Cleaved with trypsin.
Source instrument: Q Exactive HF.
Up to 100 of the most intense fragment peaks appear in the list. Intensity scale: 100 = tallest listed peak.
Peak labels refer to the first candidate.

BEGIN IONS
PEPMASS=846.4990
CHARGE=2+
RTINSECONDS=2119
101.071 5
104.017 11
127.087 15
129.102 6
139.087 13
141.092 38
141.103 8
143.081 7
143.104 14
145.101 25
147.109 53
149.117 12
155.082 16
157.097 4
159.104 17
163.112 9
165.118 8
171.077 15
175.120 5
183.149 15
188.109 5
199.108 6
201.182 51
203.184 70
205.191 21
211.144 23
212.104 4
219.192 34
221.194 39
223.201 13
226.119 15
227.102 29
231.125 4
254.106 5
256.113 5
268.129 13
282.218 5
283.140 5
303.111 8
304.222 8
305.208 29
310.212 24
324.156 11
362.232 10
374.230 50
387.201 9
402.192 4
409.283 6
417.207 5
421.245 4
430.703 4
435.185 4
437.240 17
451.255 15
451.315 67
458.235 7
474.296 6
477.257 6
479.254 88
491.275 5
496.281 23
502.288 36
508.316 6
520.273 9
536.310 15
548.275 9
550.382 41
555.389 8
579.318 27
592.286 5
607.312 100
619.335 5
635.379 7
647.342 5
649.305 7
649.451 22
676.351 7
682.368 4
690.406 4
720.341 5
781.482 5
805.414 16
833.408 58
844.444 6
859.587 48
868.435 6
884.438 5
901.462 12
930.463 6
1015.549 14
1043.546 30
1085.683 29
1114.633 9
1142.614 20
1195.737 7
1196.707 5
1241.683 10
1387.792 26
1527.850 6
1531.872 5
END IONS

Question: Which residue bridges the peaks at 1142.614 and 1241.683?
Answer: That is a gap of 99.069, so it matches valine (V) (residue mass 99.068).

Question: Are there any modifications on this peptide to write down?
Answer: Yes, this peptide has an iTRAQ 8-plex tag on the N-terminus, propionamide on C1 and an iTRAQ 8-plex tag on K9.

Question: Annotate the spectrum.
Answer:
- y1, 451.32
- y2, 550.38
- y3, 649.45
- y5, 859.59
- y7, 1085.68
- b1, 479.25
- b2, 607.31
- b4, 833.41
- b5, 930.46
- b6, 1043.55
- b7, 1142.61
- b8, 1241.68
- y8-H2O, 1195.74
- y8-NH3, 1196.71
- a1, 451.26
- a2, 579.32
- a4, 805.41
- a6, 1015.55
- int PLV, 310.21
- int PEPL, 437.24
- immonium Q, 101.07

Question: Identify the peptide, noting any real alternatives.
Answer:
#1 (itraq8)-C(pam)QPEPLVVK(itraq8) (prob. 90%)

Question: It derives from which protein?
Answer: Methanethiol oxidase (A0A8C2QRU5), residues 594 to 602; it is shared, with other genes numbering 4.

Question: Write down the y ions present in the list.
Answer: y1, y2, y3, y5 and y7.